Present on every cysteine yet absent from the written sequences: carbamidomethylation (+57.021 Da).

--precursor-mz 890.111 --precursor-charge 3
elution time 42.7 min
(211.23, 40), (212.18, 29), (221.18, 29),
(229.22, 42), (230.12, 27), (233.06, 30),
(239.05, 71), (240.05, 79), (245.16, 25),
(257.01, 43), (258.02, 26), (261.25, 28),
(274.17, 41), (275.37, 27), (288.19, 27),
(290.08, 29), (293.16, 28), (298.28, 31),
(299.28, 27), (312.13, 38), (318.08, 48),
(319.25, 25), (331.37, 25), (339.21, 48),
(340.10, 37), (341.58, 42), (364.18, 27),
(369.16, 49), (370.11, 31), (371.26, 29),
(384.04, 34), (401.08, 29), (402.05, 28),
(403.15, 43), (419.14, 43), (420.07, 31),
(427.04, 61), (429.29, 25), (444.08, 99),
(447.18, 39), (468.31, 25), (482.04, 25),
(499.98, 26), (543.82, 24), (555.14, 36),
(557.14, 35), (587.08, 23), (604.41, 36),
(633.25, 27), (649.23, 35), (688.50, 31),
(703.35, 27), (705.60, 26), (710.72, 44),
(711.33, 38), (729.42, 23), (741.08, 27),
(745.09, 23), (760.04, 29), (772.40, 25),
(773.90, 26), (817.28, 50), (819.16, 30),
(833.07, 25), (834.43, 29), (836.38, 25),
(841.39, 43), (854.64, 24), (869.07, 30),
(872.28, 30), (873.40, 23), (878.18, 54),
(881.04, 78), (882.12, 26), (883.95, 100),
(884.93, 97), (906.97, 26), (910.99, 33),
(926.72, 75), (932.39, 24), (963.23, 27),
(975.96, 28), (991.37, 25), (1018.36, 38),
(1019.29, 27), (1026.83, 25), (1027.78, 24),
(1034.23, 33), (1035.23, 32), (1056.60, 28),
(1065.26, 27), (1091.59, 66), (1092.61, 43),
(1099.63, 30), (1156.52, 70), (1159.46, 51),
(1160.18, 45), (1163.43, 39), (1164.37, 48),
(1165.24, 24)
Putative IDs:
  GYLNRDELTADRFVSNPYLPGDR: almost certain, 99%
Explained intensity: 18%; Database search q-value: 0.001; Observed mass: 2667.311 Da; Residues whose order the peaks leave open: G1-Y2, L3-R5, T9-D11, F13-V14, S15-N16, P17-Y18, P20-G21, D22-R23
Annotation:
b2: 221.18
y2: 290.08
y4: 444.08
y5: 557.14
b5: 604.41
y11(2+): 633.25
y6-NH3 or b12(2+): 703.35
y12(2+): 710.72
y7: 817.28
y15(2+): 854.64
y16(2+): 910.99
b16(2+): 926.72
y17(2+): 975.96
y9: 1018.36
y9 13C: 1019.29
b18(2+): 1056.60
y10-H2O: 1099.63

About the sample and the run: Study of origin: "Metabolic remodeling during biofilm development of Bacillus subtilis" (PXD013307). Taxonomy: Bacillus subtilis subsp. subtilis NCIB 3610 = ATCC 6051 = DSM 10. Sample details: strain: NCIB 3610; material: pellicle biofilm cells; time: 32 h. Protein cleavage by trypsin. Peptides were fragmented with HCD. Expect fragment mass errors of up to 0.5 m/z.